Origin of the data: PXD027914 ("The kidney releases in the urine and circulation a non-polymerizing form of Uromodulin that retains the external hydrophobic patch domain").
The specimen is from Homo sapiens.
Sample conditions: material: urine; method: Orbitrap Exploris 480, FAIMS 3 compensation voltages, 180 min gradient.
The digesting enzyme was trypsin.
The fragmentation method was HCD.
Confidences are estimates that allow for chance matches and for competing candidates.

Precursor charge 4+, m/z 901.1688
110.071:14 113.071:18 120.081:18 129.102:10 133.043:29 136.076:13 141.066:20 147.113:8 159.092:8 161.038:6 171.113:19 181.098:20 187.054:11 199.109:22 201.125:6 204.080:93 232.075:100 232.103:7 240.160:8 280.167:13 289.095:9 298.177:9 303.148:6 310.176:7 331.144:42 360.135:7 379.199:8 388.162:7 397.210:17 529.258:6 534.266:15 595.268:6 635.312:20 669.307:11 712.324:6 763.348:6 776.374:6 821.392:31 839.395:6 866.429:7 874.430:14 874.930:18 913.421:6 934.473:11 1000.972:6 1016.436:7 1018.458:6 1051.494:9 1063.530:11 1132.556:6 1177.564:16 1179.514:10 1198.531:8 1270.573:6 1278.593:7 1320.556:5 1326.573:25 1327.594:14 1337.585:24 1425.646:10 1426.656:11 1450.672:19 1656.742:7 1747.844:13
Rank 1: C(cam)AVGAAC(cam)QPFHFYFPTPTVLC(cam)NEIWTHSYK (very strong)
Modified residues: carbamidomethylation on C1, carbamidomethylation on C7 and carbamidomethylation on C21
Elemental formula: C166H233N41O44S3
Calculated mass: 3600.6417 Da
Mass error: +1.2 ppm
Explained intensity: 73%
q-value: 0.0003
Stretches of unproven order: C1-A2, A5-T16, P17-V19
Matched peaks: 232.08: b2 | 204.08: a2 | 331.14: b3 | 821.39: y6 | 133.04: a1 | 1337.59: y10 | 199.11: y3^2 | 635.31: y5 | 1450.67: y11 | 171.11: int(AV) | 874.93: y14^2 iso1 | 120.08: imm F | 397.21: y3 | 1177.56: y9 | 534.27: y4 | 874.43: y14^2 | 110.07: imm H | 136.08: imm Y | 280.17: int(PTV-H2O) | 1747.84: y14 | 1063.53: y8 | 934.47: y7 | 669.31: y10^2 | 129.10: y1-H2O | 298.18: int(PTV) | 289.10: int(C(cam)Q) | 147.11: y1 | 379.20: y3-H2O | 159.09: imm W | 388.16: b4 | 310.18: y2 | 360.14: int(AC(cam)Q) | 303.15: a3 | 1018.46: b18-NH3^2 | 595.27: int(FHFY) | 529.26: int(PFHF) | 201.13: int(TV) | 1320.56: y10-NH3